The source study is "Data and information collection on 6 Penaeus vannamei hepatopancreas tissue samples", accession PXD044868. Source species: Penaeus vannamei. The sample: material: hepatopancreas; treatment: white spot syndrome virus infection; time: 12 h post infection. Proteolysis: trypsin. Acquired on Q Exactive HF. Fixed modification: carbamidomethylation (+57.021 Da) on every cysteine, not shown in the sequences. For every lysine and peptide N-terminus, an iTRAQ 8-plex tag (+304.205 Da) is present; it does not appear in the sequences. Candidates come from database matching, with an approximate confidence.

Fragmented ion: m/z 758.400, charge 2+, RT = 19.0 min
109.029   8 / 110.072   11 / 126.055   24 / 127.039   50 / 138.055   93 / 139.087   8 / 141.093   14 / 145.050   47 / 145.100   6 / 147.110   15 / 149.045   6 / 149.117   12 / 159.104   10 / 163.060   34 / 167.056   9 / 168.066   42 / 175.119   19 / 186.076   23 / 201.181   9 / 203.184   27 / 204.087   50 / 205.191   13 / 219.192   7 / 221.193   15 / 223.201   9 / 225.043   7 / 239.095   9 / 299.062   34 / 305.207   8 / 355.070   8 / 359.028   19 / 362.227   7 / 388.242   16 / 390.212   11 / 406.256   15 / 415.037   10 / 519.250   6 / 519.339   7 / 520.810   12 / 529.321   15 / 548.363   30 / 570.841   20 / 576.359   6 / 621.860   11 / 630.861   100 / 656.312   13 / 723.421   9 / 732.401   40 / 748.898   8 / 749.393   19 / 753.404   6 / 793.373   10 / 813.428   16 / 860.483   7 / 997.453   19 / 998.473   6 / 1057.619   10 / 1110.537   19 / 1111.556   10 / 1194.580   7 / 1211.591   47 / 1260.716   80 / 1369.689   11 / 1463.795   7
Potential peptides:
* TLGFHHEQSR - strong
Calculated monoisotopic mass: 1514.7897 Da
Intensity explained: 16%
Cleavages seen: 8 of 9
Species: Penaeus vannamei
Peptide ends: one end was not made by the enzyme
Interpreted peaks: y1 at 175.119 | y3 at 390.212 | y4 at 519.250 | y5 at 656.312 | y6 at 793.373 | y8 at 997.453 | y9 at 1110.537 | b1 at 406.256 | b2 at 519.339 | b3 at 576.359 | b4 at 723.421 | b5 at 860.483 | a3 at 548.363 | parent-H2O²⁺ at 749.393 | immonium H at 110.072